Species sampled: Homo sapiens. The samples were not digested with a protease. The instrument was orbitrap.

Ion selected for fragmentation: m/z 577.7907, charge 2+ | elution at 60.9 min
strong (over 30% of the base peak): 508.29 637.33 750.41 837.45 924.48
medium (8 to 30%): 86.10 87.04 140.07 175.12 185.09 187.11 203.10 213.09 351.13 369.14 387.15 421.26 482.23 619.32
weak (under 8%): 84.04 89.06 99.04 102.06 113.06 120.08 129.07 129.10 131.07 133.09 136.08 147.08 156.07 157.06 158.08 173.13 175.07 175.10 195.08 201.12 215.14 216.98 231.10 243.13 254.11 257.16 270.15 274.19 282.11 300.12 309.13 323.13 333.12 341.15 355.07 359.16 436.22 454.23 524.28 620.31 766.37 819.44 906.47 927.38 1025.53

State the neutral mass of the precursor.
Neutral mass = 2 × (m/z − 1.00728) = 1153.567 Da.

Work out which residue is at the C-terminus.
Arginine, symbol R.

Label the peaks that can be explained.
imm E-H2O = 84.04 | imm L/I = 86.10 | a1 = 102.06 | imm F = 120.08 | int SS-CO = 147.08 | int SS-H2O = 157.06 | int SL-CO = 173.13 | int SS = 175.07 | y1 = 175.12 | int SL = 201.12 | a2 = 203.10 | b2-H2O = 213.09 | int LE-CO = 215.14 | b2 = 231.10 | int LE = 243.13 | y2-NH3 = 257.16 | y2 = 274.19 | b3-H2O = 300.12 | b4-H2O = 387.15 | y3 = 421.26 | y8-NH3++ = 454.23 | y4 = 508.29 | y5-H2O = 619.32 | y5-NH3 = 620.31 | y5 = 637.33 | y6 = 750.41 | y7-H2O = 819.44 | y7 = 837.45 | y8-H2O = 906.47 | y8 = 924.48 | y9 = 1025.53

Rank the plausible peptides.
ETSSLESFVR (confidence 0.99)